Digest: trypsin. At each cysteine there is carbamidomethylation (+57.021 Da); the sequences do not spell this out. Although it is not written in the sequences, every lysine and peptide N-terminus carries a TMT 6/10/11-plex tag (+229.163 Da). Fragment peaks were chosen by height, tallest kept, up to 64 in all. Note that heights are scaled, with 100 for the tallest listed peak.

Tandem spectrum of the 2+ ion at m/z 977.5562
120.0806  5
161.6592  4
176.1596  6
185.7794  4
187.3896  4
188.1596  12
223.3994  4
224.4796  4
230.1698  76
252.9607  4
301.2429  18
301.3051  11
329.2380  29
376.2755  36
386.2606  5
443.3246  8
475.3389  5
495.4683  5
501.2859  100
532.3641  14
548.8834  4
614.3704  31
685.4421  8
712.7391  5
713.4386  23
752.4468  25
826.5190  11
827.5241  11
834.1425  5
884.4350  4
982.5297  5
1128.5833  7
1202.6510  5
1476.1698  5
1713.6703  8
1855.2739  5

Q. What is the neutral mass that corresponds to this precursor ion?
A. Result 1953.098 Da; calc: (m/z − 1.00728) × 2.

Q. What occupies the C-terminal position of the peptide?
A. Lysine, K.

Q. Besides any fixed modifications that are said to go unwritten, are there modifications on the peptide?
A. None to report.

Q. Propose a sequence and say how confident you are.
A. VGDIVIFNDGYGVK
Est. probability: 99%

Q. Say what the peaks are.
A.
m/z 501.2859: b3
m/z 230.1698: intact tag
m/z 376.2755: y1
m/z 614.3704: b4
m/z 329.2380: b1
m/z 752.4468: y5
m/z 713.4386: b5
m/z 301.2429: a1
m/z 532.3641: y3
m/z 827.5241: b6 M+1
m/z 826.5190: b6
m/z 685.4421: a5
m/z 1128.5833: y8
m/z 1202.6510: b9
m/z 120.0806: Imm-F
m/z 475.3389: y2
m/z 386.2606: b2

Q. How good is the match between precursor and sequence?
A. From the calculated m/z, 977.5561, an error of +0.1 ppm follows.

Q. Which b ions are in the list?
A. b1, b2, b3, b4, b5, b6 and b9.

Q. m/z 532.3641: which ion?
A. The ion observed at m/z 532.3641 is y3. It represents the last 3 residues (GVK), charge 1+.

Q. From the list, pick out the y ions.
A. y1, y2, y3, y5 and y8.